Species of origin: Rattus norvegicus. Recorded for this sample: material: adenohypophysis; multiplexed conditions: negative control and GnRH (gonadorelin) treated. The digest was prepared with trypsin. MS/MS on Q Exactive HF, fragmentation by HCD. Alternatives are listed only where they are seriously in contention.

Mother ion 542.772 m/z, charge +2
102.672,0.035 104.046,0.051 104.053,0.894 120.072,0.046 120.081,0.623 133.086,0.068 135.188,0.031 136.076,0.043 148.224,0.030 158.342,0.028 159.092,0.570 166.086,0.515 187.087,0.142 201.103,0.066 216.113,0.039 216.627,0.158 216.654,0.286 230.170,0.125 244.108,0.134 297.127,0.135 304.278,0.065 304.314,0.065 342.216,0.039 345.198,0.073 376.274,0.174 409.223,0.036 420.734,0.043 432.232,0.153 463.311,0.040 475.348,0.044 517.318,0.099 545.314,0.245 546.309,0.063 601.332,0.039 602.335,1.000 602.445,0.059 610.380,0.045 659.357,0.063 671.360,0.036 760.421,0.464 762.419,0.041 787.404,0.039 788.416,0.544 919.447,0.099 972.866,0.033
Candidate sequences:
- [+229.1629]-DSIGWMF - about even
- [+229.1629]-DSLGWMF - about even
Mass alone cannot separate the I and L versions.
Measured neutral mass: 1083.529 Da
Marked peaks, taking the likeliest candidate: M immonium = 104.05; F immonium = 120.08; W immonium = 159.09; y1 = 166.09; int(GW-CO) = 216.11; cleaved tag = 230.17; int(GW) = 244.11; y2 = 297.13; b1 = 345.20; b2 = 432.23; a3 = 517.32; b3 = 545.31; b4 = 602.34; a5 = 760.42; b5 = 788.42; b6 = 919.45